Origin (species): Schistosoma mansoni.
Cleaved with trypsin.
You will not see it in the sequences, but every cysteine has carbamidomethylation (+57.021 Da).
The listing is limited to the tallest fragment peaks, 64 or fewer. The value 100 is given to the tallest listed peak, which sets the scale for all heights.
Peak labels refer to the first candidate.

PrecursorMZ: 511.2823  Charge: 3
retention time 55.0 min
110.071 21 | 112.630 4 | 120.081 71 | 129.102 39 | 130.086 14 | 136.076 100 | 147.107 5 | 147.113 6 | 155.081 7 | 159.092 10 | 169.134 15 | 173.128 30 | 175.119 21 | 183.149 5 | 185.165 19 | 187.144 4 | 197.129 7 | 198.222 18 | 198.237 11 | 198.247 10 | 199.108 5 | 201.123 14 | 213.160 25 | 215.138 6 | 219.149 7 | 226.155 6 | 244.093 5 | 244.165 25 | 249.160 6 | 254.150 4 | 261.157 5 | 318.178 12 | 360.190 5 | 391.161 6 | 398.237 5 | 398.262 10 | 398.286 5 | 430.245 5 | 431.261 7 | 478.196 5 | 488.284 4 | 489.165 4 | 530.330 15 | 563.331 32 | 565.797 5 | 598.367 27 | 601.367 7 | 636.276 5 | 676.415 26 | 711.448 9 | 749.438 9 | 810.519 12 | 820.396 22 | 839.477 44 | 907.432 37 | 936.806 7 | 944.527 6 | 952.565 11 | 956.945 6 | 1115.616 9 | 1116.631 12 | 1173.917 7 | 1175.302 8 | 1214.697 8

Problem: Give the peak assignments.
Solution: 129.102 is y1-H2O+, 130.086 is y1-NH3+, 136.076 is Imm-Y, 147.113 is y1+, 226.155 is y2-H2O+, 244.165 is y2+, 254.150 is int GPV, 360.190 is int PVY, 563.331 is y4+, 676.415 is y5+, 839.477 is y6+, 952.565 is y7+, 1115.616 is y8+, 1214.697 is y9+

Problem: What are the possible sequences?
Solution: YGPVYLYLYRPK (0.99)

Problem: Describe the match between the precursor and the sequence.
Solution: From the calculated m/z, 511.2818, an error of +1.0 ppm follows.

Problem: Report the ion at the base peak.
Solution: The peak at m/z 136.076 belongs to Imm-Y, i.e. the immonium ion of tyrosine.